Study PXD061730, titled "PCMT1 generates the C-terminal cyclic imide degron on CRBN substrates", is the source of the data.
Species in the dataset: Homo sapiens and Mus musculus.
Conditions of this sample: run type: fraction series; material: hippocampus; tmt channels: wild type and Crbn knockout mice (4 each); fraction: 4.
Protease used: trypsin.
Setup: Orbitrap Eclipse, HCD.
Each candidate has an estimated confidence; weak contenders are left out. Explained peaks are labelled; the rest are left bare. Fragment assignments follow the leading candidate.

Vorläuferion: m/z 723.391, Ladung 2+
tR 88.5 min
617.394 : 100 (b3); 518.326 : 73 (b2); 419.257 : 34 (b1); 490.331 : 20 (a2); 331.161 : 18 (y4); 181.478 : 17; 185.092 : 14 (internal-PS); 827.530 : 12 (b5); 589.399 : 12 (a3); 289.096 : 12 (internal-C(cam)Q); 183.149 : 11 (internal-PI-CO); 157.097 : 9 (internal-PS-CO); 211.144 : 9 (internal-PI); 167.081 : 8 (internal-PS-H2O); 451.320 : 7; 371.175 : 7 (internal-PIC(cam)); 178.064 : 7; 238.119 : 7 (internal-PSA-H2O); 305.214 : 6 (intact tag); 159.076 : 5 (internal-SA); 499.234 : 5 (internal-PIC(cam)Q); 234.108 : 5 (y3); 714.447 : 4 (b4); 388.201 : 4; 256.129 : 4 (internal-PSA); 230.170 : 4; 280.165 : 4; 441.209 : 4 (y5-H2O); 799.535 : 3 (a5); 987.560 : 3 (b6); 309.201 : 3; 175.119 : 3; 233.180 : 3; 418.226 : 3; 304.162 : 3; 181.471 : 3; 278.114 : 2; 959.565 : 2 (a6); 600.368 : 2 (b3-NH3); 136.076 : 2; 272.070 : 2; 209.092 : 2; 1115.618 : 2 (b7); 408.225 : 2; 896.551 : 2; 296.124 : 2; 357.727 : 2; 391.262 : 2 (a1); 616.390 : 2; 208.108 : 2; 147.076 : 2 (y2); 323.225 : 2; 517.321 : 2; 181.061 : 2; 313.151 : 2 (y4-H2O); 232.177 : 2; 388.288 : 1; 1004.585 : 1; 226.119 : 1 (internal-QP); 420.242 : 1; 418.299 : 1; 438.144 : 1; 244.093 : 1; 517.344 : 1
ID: (tmtpro)-NVVPIC(cam)QPSAG (99%)
Chemical formula: C56[13C]7H105N15[15N]2O19S; Monoisotopic mass: 1444.7669 Da; Matched intensity: 80%; Bonds covered: 9 of 10; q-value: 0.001; From protein: Glycerol-3-phosphate dehydrogenase, mitochondrial (Gpd2, Q64521); Residues: 304-314; Protein's organism: Mus musculus; Cleavage: one end was not made by the enzyme